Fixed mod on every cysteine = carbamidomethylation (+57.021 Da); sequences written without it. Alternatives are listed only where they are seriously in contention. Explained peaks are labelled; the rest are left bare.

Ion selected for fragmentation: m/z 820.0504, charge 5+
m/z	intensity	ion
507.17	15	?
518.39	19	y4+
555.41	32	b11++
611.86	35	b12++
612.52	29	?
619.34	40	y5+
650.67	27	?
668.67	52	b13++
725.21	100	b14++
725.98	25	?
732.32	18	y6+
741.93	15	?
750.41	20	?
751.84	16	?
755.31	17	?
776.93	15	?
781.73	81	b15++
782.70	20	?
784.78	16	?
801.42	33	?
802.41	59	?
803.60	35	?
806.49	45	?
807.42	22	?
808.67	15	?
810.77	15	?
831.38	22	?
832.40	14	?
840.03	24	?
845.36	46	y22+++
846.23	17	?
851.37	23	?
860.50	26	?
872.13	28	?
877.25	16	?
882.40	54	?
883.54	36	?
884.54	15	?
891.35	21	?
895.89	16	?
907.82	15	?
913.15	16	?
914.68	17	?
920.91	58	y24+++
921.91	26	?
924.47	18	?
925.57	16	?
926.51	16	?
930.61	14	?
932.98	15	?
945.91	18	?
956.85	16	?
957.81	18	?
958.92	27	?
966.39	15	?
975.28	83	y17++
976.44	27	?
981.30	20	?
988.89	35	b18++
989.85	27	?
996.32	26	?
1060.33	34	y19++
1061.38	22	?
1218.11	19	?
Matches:
1) AGHTCEAAVIVILILVWEGIPLSLADKLYSELTETLR via the M+2 peak, probable
Mods: only the fixed ones; Calculated mass: 4093.2173 Da; Explained intensity: 36%; Cleavages seen: 10 of 36; Protein match: Methylcytosine dioxygenase TET2 (TET2, Q6N021); Residues: 1217-1253; Species: Homo sapiens; Observed mass: 4095.216 Da (M+2 peak); Stretches of unproven order: A1-V11, V16-E18, G19-I20, P21-E31, E34-R37

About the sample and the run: The analysed material came from Homo sapiens. The digest was prepared with trypsin. MS instrument: LTQ Orbitrap Elite | fragmentation: CID. Fragment tolerance: 0.5 m/z.